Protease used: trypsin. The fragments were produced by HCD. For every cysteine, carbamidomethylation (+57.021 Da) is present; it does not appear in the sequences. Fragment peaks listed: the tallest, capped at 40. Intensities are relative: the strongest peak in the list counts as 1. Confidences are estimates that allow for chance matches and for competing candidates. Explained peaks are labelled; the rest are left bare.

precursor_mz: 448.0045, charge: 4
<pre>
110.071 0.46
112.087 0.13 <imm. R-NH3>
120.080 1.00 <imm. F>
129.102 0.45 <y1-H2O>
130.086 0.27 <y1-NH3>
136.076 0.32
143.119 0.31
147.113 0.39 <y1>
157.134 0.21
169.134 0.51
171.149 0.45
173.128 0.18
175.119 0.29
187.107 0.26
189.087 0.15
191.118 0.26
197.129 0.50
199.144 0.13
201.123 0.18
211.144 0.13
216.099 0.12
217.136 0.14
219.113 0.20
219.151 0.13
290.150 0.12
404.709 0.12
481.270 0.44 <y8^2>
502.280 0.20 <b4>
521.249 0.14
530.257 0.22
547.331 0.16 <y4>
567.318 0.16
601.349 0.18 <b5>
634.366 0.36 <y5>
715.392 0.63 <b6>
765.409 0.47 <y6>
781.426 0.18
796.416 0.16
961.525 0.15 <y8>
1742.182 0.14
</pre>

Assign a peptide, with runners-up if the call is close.
IRTMVNLPVMSPFRK
Confidence: 0.99

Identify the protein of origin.
Inositol-trisphosphate 3-kinase A (Itpka, Q8R071, Mus musculus), residues 168 to 182.

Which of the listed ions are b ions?
b4, b5 and b6.

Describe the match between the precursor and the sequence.
The error is -0.8 ppm relative to the theoretical m/z of 448.0048.

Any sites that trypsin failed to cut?
The chain stayed uncut after R2 and R14, which makes 2.